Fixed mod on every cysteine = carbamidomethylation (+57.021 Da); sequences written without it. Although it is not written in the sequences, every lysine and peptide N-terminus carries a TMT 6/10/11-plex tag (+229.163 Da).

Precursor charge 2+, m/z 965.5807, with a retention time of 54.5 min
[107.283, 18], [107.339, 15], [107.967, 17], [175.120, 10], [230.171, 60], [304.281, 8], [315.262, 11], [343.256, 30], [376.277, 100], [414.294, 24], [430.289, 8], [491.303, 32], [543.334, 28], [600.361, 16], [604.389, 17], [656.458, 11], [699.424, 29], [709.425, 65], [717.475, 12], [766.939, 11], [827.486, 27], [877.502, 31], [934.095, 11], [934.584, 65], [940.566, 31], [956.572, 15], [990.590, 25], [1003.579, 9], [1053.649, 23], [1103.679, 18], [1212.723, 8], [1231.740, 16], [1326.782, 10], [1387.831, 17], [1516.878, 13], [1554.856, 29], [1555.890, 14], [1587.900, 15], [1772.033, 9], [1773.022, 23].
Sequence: LAEGVQLLCLIDK
ID confidence: very high
Intensity explained: 67%
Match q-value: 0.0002
Measured neutral mass: 1929.147 Da
Residues whose order the peaks leave open: none
Peak annotations: intact tag 230.171; a_1 315.262; b_1 343.256; y_1 376.277; b_2 414.294; y_2 491.303; b_3 543.334; b_4 600.361; y_3 604.389; b_5 699.424; y_4 717.475; b_6 827.486; y_5 877.502; b_7 940.566; precursor-H2O 2+ 956.572; y_6 990.590; b_8 1053.649; y_7 1103.679; y_8 1231.740; b_10 1326.782; y_10 1387.831; y_11 1516.878; b_12 1554.856; y_12 1587.900

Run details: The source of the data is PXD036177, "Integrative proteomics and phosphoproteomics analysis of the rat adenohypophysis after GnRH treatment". The sample material stems from Rattus norvegicus. Sample conditions: material: adenohypophysis; multiplexed conditions: negative control and GnRH (gonadorelin) treated. Enzymatic digestion was performed using trypsin. Spectra were acquired by HCD fragmentation; the instrument was Q Exactive HF.